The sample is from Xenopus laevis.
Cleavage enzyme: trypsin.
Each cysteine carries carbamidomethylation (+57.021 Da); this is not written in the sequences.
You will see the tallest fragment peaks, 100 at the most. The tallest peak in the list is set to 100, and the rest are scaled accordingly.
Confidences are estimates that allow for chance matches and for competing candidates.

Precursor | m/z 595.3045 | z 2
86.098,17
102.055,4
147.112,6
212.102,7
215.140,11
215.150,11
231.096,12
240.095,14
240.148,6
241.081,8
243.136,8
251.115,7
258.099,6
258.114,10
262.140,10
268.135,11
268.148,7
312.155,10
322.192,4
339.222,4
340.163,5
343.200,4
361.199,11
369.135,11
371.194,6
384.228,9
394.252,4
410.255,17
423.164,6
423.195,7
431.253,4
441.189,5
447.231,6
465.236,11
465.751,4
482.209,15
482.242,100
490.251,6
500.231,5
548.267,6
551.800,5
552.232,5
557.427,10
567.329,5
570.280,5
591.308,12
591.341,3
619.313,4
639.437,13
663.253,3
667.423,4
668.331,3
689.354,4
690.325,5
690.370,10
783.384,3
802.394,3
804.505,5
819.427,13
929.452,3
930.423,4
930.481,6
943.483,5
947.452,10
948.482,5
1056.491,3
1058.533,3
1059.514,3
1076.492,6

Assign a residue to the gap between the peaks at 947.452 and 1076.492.
The gap equals 129.040 and corresponds to glutamate (E), which has a residue mass of 129.043.

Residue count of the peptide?
It has 10 residues.

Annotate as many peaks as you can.
147.11 y1 +K, 262.14 y2 +D, 361.20 y3 +V, 490.25 y4 +E, 591.31 y5 +T, 690.37 y6 +V, 819.43 y7 +E, 947.45 y8 +Q, 1076.49 y9 +E, 243.14 b2 +LE, 371.19 b3 +Q, 500.23 b4 +E, 802.39 y7-NH3, 929.45 y8-H2O, 930.42 y8-NH3, 465.24 y8-H2O++, 1058.53 y9-H2O, 1059.51 y9-NH3, 482.21 b4-H2O, 215.14 a2, 343.20 a3, 86.10 L/I immonium, 102.06 E immonium

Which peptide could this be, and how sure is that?
#1 LEQEVTEVDK - 0.99

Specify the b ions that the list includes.
b2, b3 and b4.

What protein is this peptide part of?
Tumor susceptibility 101 L homeolog isoform X1 (tsg101.L, A0A8J1MW83), residues 281 to 290 (not unique: other genes encoding it, 3).